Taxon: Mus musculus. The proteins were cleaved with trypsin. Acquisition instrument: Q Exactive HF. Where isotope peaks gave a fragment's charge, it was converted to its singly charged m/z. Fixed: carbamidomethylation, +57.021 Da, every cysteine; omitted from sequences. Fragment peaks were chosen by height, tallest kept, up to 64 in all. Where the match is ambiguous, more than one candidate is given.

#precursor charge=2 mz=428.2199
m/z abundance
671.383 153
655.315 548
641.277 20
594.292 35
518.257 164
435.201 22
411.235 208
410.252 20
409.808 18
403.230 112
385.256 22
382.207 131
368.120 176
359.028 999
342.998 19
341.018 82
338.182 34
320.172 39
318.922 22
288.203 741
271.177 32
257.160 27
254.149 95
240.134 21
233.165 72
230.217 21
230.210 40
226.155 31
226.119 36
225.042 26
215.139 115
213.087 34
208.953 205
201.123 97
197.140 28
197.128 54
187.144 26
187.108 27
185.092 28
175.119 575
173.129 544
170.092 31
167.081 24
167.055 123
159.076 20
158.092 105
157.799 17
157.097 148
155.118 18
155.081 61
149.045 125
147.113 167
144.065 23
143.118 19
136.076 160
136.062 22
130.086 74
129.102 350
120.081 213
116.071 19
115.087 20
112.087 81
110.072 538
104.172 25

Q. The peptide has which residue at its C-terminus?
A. Arginine, written R.

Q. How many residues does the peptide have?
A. Its length is 7 residues.

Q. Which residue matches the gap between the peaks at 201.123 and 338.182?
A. The difference is 137.059, which corresponds to histidine (H), residue mass 137.059.

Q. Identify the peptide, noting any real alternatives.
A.
1. SLHDDLR: very likely, 95%

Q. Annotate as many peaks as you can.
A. 175.119 [y1], 288.203 [y2], 403.230 [y3], 518.257 [y4], 655.315 [y5], 201.123 [b2], 338.182 [b3], 158.092 [y1-NH3], 271.177 [y2-NH3], 320.172 [b3-H2O], 435.201 [b4-H2O], 173.129 [a2], 368.120 [internal HDD], 110.072 [immonium H], 112.087 [immonium R-NH3]

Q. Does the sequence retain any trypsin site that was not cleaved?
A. None present.

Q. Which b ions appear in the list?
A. b2 and b3.